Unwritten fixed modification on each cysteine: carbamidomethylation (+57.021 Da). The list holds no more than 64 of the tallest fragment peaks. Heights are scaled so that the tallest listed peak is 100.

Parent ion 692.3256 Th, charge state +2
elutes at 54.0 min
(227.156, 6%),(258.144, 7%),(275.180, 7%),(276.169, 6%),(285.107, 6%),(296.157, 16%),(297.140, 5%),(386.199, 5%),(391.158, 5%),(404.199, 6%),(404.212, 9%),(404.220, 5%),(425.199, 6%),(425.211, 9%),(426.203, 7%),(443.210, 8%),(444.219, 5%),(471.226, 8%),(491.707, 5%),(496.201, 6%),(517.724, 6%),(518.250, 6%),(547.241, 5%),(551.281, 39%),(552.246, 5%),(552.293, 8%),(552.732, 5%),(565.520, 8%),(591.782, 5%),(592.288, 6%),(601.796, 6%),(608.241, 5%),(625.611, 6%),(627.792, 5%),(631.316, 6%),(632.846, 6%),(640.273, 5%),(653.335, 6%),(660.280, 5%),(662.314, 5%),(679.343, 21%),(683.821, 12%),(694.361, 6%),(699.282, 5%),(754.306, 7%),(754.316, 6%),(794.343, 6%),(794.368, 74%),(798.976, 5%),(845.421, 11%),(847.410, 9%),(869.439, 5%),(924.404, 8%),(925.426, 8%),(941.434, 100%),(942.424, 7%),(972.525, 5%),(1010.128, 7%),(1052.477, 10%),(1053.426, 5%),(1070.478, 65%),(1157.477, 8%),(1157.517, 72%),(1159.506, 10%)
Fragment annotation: [(941.434, "y7"), (794.368, "y6"), (1157.517, "y9"), (1070.478, "y8"), (551.281, "y4"), (679.343, "y5"), (296.157, "b3-H2O"), (683.821, "p-NH3^2"), (1052.477, "y8-H2O"), (404.212, "y3"), (471.226, "y7^2"), (924.404, "y7-NH3"), (443.210, "b4"), (258.144, "y2-NH3"), (425.199, "b4-H2O"), (662.314, "y5-NH3"), (391.158, "int(FDQ)"), (386.199, "y3-H2O")]
Best match: [+42.0106]-ALSEFDQFEQK
Reliability: 99%
Error: +0.9 ppm | Explained intensity: 62% | Bond coverage: 7 of 10 | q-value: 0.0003 | Taxon: Candidatus Lokiarchaeum | Precursor neutral mass: 1382.637 Da | Order not shown by the fragments: A1-L2, E9-K11

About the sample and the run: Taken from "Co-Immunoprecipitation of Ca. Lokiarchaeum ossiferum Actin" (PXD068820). Taxon: Candidatus Lokiarchaeum ossiferum. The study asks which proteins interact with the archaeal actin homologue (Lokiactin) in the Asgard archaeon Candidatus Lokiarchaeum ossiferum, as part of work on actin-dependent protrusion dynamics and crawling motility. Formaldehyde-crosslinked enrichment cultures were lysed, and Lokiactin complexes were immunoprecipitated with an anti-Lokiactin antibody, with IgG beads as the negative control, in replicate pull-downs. Sample details: material: formaldehyde-crosslinked cell lysate; treatment: anti-Lokiactin antibody pull-down; extract: immunoprecipitation, on-bead digest. The sample was digested using trypsin. What were the spectra measured on? timsTOF HT.